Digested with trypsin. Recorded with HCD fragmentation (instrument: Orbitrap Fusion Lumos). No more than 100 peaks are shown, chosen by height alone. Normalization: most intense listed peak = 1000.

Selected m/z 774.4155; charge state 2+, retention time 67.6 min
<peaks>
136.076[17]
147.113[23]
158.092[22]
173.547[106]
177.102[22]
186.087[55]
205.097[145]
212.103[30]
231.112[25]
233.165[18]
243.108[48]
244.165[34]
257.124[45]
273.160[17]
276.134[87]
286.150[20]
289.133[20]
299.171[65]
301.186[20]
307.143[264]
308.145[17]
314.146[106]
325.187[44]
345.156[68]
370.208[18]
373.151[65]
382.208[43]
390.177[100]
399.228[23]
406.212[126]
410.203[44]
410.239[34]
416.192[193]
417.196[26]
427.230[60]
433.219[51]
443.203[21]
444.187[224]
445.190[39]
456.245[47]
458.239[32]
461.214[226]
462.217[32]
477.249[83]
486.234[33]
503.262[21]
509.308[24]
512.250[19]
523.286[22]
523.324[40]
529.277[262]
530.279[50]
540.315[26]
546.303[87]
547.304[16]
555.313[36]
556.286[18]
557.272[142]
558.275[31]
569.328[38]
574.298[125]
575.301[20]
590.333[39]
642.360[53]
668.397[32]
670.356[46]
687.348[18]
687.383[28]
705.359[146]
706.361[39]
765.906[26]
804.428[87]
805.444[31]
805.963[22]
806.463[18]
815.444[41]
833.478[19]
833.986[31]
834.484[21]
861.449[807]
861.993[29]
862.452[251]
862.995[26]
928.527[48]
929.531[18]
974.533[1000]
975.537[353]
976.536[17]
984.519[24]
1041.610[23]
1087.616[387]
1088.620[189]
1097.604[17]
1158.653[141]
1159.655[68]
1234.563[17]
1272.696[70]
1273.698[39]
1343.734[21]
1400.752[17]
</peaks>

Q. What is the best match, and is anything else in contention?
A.
* FGANAILGVS[+27.9949]LAVC[+57.0215]K (90%)

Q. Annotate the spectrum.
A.
y1	147.113
AN-28 internal	158.092
a2	177.102
AN internal	186.087
b2	205.097
GAN internal	243.108
ANA internal	257.124
b3	276.134
y2-18	289.133
NAI internal	299.171
y2	307.143
y2 13C	308.145
GANA internal	314.146
ANAI internal	370.208
b4-17	373.151
b4	390.177
y3	406.212
a5	433.219
b5-18	443.203
b5-17	444.187
b5-17 13C	445.190
b5	461.214
b5 13C	462.217
y4	477.249
a6	546.303
a6 13C	547.304
b6-18	556.286
b6-17	557.272
b6-17 13C	558.275
b6	574.298
b6 13C	575.301
y5	590.333
b7-17	670.356
y6-18	687.348
b7	687.383
y6	705.359
y6 13C	706.361
p-17(2+)	765.906
y7	804.428
y8	861.449
y8 13C	862.452
y9	974.533
y9 13C	975.537
y9 13C2	976.536
y10	1087.616
y10 13C	1088.620
y11	1158.653
y11 13C	1159.655
y12	1272.696
y12 13C	1273.698
y13	1343.734
y14	1400.752

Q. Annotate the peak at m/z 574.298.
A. m/z: 574.298 | Ion: b6 | Description: the first 6 residues (FGANAI), charge 1+